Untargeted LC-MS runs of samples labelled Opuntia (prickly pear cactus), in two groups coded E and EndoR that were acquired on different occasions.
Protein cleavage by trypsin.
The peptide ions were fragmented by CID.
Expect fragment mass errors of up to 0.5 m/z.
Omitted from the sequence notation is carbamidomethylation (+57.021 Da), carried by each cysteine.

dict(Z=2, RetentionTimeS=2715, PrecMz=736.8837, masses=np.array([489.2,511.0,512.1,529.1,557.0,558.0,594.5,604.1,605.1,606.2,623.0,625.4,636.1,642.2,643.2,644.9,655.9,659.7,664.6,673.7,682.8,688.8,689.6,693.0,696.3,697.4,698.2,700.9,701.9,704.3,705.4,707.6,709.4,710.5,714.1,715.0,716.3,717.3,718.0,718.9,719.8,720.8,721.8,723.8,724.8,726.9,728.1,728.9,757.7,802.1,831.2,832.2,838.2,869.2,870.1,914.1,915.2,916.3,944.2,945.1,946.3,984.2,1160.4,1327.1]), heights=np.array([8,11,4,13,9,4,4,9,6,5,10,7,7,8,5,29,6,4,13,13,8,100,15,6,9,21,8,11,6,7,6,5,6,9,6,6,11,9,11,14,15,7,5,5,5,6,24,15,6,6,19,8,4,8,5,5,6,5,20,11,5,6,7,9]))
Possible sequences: {"AIQSELNLDDVQK": "50%", "AIQSEINLDDVQK": "50%"}
Neutral mass: 1471.753 Da
Annotation, taking the likeliest candidate: 489.2 y4 | 511.0 b5-H2O | 529.1 b5 | 604.1 y5 | 642.2 b6 | 644.9 y11^2 | 831.2 y7 | 832.2 y7 iso1 | 869.2 b8 | 870.1 b8 iso1 | 944.2 y8 | 945.1 y8 iso1 | 984.2 b9 | 1160.4 y10